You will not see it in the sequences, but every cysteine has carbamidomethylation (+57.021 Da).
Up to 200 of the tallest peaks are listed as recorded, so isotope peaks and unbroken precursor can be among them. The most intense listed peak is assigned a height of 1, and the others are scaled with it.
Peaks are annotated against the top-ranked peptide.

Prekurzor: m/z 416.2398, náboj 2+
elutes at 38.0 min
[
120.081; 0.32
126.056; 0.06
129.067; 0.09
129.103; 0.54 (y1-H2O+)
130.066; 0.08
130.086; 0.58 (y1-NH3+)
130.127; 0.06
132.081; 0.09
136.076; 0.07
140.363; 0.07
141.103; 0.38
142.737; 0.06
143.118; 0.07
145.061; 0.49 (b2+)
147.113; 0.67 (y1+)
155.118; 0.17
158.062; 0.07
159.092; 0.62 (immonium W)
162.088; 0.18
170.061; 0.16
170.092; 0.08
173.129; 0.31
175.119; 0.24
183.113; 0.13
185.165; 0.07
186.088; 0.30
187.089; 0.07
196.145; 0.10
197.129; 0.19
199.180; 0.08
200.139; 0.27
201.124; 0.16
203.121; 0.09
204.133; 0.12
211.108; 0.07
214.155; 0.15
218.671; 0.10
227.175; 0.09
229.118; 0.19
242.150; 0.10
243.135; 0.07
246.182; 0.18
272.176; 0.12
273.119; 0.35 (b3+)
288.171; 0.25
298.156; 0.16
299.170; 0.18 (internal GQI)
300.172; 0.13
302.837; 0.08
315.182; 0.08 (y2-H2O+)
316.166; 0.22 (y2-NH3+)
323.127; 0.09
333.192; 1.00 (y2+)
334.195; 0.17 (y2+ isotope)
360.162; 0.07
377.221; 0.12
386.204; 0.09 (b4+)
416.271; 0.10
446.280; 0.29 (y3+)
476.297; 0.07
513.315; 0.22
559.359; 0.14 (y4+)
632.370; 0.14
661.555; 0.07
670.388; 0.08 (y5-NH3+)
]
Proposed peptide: SGQIIWK [almost certain, 98%]
Matched intensity: 45%
Cleavages seen: 5 of 6
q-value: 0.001
Protein: Outer membrane protein assembly factor BamB (bamB, B4EZT0)
Location: 272-278

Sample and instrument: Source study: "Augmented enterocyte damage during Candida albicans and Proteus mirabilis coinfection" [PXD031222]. Species in the dataset: Candida albicans and Proteus mirabilis HI4320. Experimental condition: strain: HI4320; medium: KBM cell culture medium; treatment: none (unconditioned medium); time: 5 h. Protease for the digest: trypsin. MS/MS acquired on Q Exactive HF.